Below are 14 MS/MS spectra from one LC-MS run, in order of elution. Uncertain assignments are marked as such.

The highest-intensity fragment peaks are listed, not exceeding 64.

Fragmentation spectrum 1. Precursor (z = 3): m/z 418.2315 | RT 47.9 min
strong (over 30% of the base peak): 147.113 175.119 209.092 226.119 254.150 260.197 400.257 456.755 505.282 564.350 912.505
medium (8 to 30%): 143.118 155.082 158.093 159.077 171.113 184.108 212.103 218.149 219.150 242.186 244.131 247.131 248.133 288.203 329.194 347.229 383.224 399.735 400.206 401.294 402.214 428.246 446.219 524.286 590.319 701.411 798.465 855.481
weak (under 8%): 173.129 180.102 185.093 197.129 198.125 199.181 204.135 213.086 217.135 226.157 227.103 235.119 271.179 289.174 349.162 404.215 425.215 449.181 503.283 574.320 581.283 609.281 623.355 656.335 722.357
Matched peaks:
175.119,y1 +R
288.203,y2 +L
564.350,y4 +YI
701.411,y5 +H
798.465,y6 +P
399.735,y6++
855.481,y7 +G
428.246,y7++
912.505,y8 +G
456.755,y8++
505.282,y9++ +P
244.131,b2 +DK
158.093,y1-NH3
271.179,y2-NH3
226.119,b2-H2O
227.103,b2-NH3
155.082,internal-PG
212.103,internal-PGG
226.157,internal-KP
235.119,internal-PH
349.162,internal-GGPH
446.219,internal-PGGPH
609.281,internal-PGGPHY
Best candidate: DKPGGPHYILR (near certain)

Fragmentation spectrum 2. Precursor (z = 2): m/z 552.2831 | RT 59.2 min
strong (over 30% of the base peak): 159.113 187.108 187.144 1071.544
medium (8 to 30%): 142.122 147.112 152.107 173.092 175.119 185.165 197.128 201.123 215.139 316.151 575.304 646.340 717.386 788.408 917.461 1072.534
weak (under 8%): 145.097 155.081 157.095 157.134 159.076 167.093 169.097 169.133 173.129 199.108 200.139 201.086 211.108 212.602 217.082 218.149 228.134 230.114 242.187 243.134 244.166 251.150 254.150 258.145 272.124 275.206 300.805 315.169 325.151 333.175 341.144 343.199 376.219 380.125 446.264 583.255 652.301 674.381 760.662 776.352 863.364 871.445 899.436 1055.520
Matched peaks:
147.112,y1 +K
218.149,y2 +A
333.175,y3 +S(+27.99)
446.264,y4 +L
575.304,y5 +E
646.340,y6 +A
717.386,y7 +A
788.408,y8 +A
917.461,y9 +E
187.108,b2 +SV
316.151,b3 +E
200.139,y2-H2O
201.123,y2-NH3
315.169,y3-H2O
899.436,y9-H2O
169.097,b2-H2O
159.113,a2
173.092,internal-EA-CO
201.086,internal-EA
215.139,internal-EL-CO
243.134,internal-EL
272.124,internal-EAA
Best candidate: SVEAAAELS(+27.99)AK (very likely)

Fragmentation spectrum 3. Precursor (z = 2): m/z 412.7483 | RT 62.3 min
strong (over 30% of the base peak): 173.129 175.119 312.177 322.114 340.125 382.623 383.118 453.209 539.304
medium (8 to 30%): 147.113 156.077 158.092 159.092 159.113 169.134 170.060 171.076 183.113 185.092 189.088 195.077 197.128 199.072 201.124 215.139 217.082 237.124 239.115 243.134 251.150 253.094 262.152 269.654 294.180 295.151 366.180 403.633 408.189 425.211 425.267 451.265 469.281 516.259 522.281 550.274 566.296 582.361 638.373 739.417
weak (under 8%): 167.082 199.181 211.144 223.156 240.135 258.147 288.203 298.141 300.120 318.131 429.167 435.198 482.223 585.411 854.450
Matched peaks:
147.113,y1 +K
469.281,y5
582.361,y6 +L
243.134,b2 +LE
201.124,y2-NH3
258.147,y3-NH3
215.139,a2
Best candidate: LELPPGAK (toss-up)

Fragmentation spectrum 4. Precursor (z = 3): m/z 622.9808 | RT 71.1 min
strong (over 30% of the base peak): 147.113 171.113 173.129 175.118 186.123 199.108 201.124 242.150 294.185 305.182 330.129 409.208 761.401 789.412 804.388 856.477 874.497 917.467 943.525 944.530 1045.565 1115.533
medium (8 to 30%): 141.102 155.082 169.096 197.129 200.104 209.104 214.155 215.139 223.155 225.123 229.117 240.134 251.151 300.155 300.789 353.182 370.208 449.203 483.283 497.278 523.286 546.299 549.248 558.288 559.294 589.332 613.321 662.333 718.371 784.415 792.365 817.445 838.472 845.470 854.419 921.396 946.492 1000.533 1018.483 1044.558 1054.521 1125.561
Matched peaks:
175.118,y1 +R
589.332,y5
718.371,y6 +E
789.412,y7 +A
917.467,y8 +Q
1054.521,y9 +H
1125.561,y10 +A
242.150,b2 +LQ
370.208,b3 +Q
804.388,y14-NH3++
225.123,b2-NH3
353.182,b3-NH3
214.155,a2
Best candidate: LQQLEEAHQAETEALR isolated at M+1 (very likely)

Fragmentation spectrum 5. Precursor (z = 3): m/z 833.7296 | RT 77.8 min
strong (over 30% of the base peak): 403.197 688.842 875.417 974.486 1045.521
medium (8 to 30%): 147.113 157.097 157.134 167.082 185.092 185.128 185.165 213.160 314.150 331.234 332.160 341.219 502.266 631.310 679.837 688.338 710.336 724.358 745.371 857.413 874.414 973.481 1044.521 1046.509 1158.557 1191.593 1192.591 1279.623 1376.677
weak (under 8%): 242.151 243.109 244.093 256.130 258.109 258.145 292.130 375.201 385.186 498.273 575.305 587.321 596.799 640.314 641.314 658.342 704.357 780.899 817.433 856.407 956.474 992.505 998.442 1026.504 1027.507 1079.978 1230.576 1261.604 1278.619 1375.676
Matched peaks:
147.113,y1 +K
704.357,y7
817.433,y8 +L
1158.557,y11 +PED
998.442,y17++
1079.978,y18++ +Y
213.160,b2 +VL
341.219,b3 +Q
258.145,y2-NH3
185.165,a2
Best candidate: VLQYYQEC(+57.02)EKPEDLGSAN(+0.98)VQK (toss-up) or VLQYYQEC(+57.02)EKPEDLGSANVQ(+0.98)K (toss-up)

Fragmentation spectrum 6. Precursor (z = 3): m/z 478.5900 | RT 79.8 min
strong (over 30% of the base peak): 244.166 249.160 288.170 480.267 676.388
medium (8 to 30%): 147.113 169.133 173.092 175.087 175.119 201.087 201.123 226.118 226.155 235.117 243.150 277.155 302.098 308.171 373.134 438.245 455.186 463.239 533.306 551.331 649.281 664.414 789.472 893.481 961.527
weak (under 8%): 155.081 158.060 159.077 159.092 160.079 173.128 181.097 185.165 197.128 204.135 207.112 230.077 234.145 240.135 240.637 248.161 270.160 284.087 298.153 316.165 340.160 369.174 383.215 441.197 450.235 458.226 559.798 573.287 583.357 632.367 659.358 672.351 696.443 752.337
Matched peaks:
147.113,y1 +K
244.166,y2 +P
438.245,y4 +GH
551.331,y5 +L
664.414,y6 +L
893.481,y8 +ND
559.798,y10++ +PQ
316.165,b2 +W(+15.99)L
226.155,y2-H2O
298.153,b2-H2O
752.337,b6-H2O
175.087,a1
288.170,a2
308.171,internal-LGH
340.160,internal-PQN
455.186,internal-PQND
159.092,immonium W
Best candidate: W(+15.99)LPQNDLLGHPK (long shot) or W(+15.99)LPQNDILGHPK (long shot) or W(+15.99)IPQNDLLGHPK (long shot)

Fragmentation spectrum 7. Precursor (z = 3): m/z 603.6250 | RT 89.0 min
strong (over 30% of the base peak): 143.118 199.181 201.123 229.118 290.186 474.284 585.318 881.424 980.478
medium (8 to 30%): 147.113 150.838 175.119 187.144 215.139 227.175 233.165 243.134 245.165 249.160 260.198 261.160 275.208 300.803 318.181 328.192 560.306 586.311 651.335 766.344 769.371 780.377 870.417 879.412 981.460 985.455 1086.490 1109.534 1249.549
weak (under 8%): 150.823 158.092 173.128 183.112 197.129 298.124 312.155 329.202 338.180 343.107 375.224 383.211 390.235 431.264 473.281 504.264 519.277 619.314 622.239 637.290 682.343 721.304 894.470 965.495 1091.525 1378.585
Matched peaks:
147.113,y1 +K
275.208,y2 +K
390.235,y3 +D
519.277,y4 +E
682.343,y5 +Y
769.371,y6 +S
870.417,y7 +T
985.455,y8 +D
1086.490,y9 +T
1249.549,y10 +Y
1378.585,y11 +E
318.181,b2 +(+57.02)-LF
431.264,b3 +L
560.306,b4 +E
143.118,a1
290.186,a2
Best candidate: (+57.02)-LFLEYTDTSYEDKK (likely)

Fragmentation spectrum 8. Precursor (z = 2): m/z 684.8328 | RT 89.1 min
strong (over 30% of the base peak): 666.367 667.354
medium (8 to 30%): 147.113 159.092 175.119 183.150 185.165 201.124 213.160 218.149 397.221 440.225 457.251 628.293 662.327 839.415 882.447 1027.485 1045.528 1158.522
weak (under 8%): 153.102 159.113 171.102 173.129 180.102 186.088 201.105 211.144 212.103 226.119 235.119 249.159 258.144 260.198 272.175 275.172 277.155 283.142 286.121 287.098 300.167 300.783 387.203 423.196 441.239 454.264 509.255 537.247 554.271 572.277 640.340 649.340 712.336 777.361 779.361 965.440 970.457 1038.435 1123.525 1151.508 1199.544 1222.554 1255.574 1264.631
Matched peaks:
147.113,y1 +K
218.149,y2 +A
839.415,y8
970.457,y9 +M
1027.485,y10 +G
1158.522,y11 +M
1255.574,y12 +P
628.293,y12++
211.144,b2 +LP
1151.508,b11
1222.554,b12 +A
201.124,y2-NH3
183.150,a2
1123.525,a11
286.121,internal-PMG
Best candidate: LPMGMTAENLAAK with a sodium ion in place of a proton (+21.982 Da) (unlocalised) (very likely)

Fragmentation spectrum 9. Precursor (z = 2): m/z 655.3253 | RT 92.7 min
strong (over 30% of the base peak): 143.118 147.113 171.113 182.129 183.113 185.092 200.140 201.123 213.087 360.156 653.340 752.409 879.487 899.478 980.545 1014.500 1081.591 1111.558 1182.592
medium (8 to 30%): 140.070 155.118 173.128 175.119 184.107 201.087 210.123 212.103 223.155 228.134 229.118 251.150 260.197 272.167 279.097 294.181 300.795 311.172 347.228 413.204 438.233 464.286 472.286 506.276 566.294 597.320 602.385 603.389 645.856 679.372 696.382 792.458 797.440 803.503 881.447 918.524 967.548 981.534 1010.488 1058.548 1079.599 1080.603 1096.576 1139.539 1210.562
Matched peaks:
147.113,y1 +K
294.181,y2 +F
464.286,y4 +GI
881.447,y7 +W(+31.99)AQ
1010.488,y8 +E
1139.539,y9 +E
1210.562,y10 +A
171.113,b2 +VA
143.118,a2
Best candidate: VAEEW(+31.99)AQGIFK (toss-up)

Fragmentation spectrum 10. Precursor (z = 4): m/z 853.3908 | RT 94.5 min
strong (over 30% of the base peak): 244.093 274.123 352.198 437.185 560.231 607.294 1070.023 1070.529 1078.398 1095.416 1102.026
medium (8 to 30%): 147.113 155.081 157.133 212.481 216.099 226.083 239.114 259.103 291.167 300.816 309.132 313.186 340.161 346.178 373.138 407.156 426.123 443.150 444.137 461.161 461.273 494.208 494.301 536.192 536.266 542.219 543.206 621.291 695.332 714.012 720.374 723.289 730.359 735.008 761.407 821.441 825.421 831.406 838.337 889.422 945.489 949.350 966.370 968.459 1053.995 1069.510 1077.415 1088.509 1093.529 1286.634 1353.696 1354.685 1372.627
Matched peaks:
147.113,y1 +K
291.167,y3 +GS
461.273,y5 +GL
695.332,y7 +SM(+15.99)
889.422,y8 +H(+57.02)
1088.509,y10 +QA
1372.627,y12 +HF
1102.026,y20++
735.008,y20+++
259.103,b3 +SGN
461.161,b5 +SD
560.231,b6 +V
723.289,b7 +Y
966.370,b9 +EN
1095.416,b10 +E
825.421,y8-CH4SO
1070.023,y20-CH4SO++
1093.529,y20-NH3++
443.150,b5-H2O
444.137,b5-NH3
542.219,b6-H2O
543.206,b6-NH3
949.350,b9-NH3
1077.415,b10-H2O
1078.398,b10-NH3
155.081,internal-PG
226.083,internal-EN-H2O
244.093,internal-EN
340.161,internal-PGGQ
407.156,internal-YEN
1070.529,y20-CH4SO++ iso1
Best candidate: SGNSDVYENEIPGGQYTNLHFQAH(+57.02)SM(+15.99)GLGSK (toss-up)

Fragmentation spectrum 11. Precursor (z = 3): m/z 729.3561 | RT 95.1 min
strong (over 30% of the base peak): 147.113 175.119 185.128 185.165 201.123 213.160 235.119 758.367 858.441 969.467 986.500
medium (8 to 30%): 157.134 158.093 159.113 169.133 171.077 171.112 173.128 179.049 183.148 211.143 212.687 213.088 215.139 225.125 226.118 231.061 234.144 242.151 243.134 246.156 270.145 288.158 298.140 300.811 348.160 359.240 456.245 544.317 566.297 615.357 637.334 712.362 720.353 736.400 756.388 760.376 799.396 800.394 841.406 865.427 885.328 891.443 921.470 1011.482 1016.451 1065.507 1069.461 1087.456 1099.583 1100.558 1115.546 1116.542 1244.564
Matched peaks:
175.119,y1 +R
246.156,y2 +A
359.240,y3 +L
544.317,y5 +NA
615.357,y6 +A
858.441,y8 +EN
986.500,y9 +Q
1099.583,y10 +I
201.123,b2 +IS
158.093,y1-NH3
969.467,y9-NH3
298.140,b3-H2O
1069.461,b10-H2O
173.128,a2
288.158,a3
Best candidate: ISDQC(+57.02)PS(+27.99)SLAIQENANALAR (long shot) or ISDQC(+57.02)PSS(+27.99)LAIQENANALAR (long shot)

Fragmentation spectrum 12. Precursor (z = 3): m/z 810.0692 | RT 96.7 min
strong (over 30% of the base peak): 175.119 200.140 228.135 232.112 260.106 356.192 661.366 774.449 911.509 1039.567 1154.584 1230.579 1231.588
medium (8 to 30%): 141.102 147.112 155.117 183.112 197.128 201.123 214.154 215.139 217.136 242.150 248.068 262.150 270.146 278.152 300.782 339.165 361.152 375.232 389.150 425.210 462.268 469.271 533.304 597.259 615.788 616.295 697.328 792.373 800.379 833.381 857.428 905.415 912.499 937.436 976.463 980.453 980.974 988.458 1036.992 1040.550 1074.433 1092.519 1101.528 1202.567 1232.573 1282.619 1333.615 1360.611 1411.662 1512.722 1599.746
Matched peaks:
175.119,y1 +R
262.150,y2 +S
375.232,y3 +L
462.268,y4 +S
533.304,y5 +A
661.366,y6 +Q
774.449,y7 +L
911.509,y8 +H
1040.550,y9 +Q(+0.98)
1154.584,y10 +N
1512.722,y13 +TEQ
1599.746,y14 +S
800.379,y14++
980.453,y17++ +SC(+57.02)L
1036.992,y18++ +L
228.135,b2 +NL
356.192,b3 +Q
469.271,b4 +L
1092.519,y19-NH3++
339.165,b3-NH3
200.140,a2
183.112,internal-LS-H2O
201.123,internal-LS
214.154,internal-LQ-CO
242.150,internal-LQ
248.068,internal-SC(+57.02)
361.152,internal-LSC(+57.02)
Best candidate: NLQLSC(+57.02)LSTEQNQ(+0.98)HLQASLSR (toss-up) or NLQLSC(+57.02)LSTEQN(+0.98)QHLQASLSR (toss-up)

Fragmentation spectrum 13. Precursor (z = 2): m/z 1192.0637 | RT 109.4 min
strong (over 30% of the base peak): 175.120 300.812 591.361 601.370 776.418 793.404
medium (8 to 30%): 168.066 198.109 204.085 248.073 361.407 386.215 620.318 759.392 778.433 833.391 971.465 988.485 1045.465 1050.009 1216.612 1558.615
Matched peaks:
175.120,y1 +R
386.215,y3 +PN
776.418,y6 +FSR
988.485,y8 +PD
793.404,y13++
248.073,b2 +SC(+57.02)
759.392,y6-NH3
971.465,y8-NH3
Best candidate: SC(+57.02)YSLADQLELNPDFSRPNR isolated at M+1 (very likely)

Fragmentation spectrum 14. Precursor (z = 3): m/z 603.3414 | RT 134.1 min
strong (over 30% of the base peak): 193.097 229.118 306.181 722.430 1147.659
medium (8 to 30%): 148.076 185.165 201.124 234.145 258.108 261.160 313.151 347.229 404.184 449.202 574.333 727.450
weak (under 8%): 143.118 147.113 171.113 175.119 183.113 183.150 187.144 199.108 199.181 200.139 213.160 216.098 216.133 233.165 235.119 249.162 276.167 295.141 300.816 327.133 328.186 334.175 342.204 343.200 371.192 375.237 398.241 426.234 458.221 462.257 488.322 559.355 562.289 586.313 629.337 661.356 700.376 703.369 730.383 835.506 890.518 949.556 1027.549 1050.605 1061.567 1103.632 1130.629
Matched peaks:
175.119,y1 +R
276.167,y2 +T
375.237,y3 +V
488.322,y4 +L
722.430,y6 +PH
835.506,y7 +L
949.556,y8 +N
1050.605,y9 +T
1147.659,y10 +P
574.333,y10++
334.175,b2 +(+57.02)-YI
449.202,b3 +D
562.289,b4 +L
661.356,b5 +V
1130.629,y10-NH3
193.097,a1
306.181,a2
171.113,internal-PT-CO
183.113,internal-VT-H2O
185.165,internal-LV-CO
199.108,internal-PT
201.124,internal-VT
213.160,internal-LV
216.098,internal-TN
229.118,internal-ID
235.119,internal-PH
295.141,internal-PTN-H2O
313.151,internal-PTN
328.186,internal-DLV
342.204,internal-IDL
426.234,internal-PTNL
Best candidate: (+57.02)-YIDLVPTNLPHLVTR (likely)

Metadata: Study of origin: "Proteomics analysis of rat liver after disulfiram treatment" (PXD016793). The material is from Rattus norvegicus. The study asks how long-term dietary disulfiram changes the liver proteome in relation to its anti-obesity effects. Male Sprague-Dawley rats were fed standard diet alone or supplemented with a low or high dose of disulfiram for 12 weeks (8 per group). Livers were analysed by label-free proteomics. Sample conditions: strain: Sprague-Dawley; material: liver; treatment: none (standard diet alone); dose: 0 mg/kg body weight; medium: standard diet; time: 12 weeks. Proteins were proteolysed with trypsin. Note that the data were acquired on Q Exactive with HCD fragmentation.